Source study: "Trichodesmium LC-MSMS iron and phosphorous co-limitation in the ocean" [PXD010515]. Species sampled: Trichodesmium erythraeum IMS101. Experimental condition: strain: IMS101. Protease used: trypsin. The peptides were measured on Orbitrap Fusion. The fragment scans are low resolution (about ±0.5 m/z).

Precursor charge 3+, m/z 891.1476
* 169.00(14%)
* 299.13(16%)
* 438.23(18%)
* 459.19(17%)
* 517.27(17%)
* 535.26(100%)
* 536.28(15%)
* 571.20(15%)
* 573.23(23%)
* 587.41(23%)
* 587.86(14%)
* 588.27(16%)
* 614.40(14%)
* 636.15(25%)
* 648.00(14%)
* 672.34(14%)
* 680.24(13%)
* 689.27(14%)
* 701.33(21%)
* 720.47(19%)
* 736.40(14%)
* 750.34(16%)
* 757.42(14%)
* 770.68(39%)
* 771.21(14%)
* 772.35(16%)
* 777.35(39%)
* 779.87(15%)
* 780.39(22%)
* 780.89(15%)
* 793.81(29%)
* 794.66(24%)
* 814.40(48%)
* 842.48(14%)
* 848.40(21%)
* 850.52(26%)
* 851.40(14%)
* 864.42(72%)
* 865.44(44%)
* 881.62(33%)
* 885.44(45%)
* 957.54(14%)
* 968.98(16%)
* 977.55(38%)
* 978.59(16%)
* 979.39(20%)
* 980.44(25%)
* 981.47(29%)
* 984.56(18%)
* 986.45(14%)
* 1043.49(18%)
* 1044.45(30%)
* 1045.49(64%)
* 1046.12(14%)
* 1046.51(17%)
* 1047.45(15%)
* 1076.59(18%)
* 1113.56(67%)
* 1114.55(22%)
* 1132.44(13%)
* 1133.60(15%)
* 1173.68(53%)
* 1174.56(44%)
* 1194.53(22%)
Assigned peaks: 438.23 [y4]; 535.26 [y5]; 720.47 [y7]; 777.35 [y8]; 864.42 [y9]; 977.55 [y10]; 1076.59 [y11]; 1173.68 [y12]; 587.41 [y12++]; 459.19 [y14+++]; 780.39 [y16++]; 701.33 [b6]; 814.40 [b7]; 984.56 [b9]; 1113.56 [b10]; 750.34 [b14++]; 1194.53 [b24++]; 517.27 [y5-H2O]; 848.40 [b16++ or y25+++]; 536.28 [y5 M+1]; 865.44 [y9 M+1]; 978.59 [y10 M+1]; 1114.55 [b10 M+1]; 1174.56 [y12 M+1]
Peptide call: KPEFQAIAVEPSNSPVLSGGKPGPHK
P(correct): 0.99
Precursor error: +3.0 ppm
Explained intensity: 49%
Bond coverage: 14 of 25
Protein's organism: Trichodesmium erythraeum
Observed mass: 2670.421 Da